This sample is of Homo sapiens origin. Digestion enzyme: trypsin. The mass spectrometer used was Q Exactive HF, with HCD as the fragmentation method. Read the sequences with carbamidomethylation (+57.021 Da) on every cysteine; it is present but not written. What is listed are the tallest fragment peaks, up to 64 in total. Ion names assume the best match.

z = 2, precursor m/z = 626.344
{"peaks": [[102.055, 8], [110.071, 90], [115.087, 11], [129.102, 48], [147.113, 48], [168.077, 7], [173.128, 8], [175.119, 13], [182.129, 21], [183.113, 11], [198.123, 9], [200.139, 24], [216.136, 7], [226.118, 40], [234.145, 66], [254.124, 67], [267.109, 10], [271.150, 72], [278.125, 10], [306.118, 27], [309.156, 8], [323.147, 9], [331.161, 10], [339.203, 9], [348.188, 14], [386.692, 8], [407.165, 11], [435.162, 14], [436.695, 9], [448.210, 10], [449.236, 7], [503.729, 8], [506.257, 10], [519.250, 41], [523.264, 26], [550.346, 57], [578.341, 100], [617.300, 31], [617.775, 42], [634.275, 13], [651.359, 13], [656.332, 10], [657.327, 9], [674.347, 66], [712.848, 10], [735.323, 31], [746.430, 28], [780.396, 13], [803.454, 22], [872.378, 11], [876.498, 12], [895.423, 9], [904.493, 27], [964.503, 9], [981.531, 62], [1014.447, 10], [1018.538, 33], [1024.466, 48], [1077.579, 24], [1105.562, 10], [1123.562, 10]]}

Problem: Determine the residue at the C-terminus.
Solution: That is lysine (K).

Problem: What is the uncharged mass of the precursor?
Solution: 1250.673 Da, obtained as 2 × (m/z − 1.00728).

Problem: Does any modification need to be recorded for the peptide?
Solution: No modifications to list.

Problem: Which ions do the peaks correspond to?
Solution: 129.10 [y1-18] | 147.11 [y1] | 216.14 [y2-18] | 226.12 [internal PAG] | 234.15 [y2] | 254.12 [b2-17] | 271.15 [b2] | 331.16 [y3-17] | 339.20 [internal LPAG] | 348.19 [y3] | 449.24 [y4] | 506.26 [y5] | 550.35 [a5] | 578.34 [b5] | 656.33 [y7-18] | 657.33 [y7-17] | 674.35 [y7] | 746.43 [b7] | 803.45 [b8] | 904.49 [b9] | 964.50 [y10-17] | 981.53 [y10] | 1018.54 [b10] | 1077.58 [a11] | 1105.56 [b11]

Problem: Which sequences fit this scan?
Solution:
- NRPPLPAGTNSK (near certain, 99%)

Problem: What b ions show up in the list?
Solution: b2, b5, b7, b8, b9, b10 and b11.

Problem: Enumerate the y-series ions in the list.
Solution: y1, y2, y3, y4, y5, y7 and y10.

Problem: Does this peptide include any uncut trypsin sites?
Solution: Zero missed sites.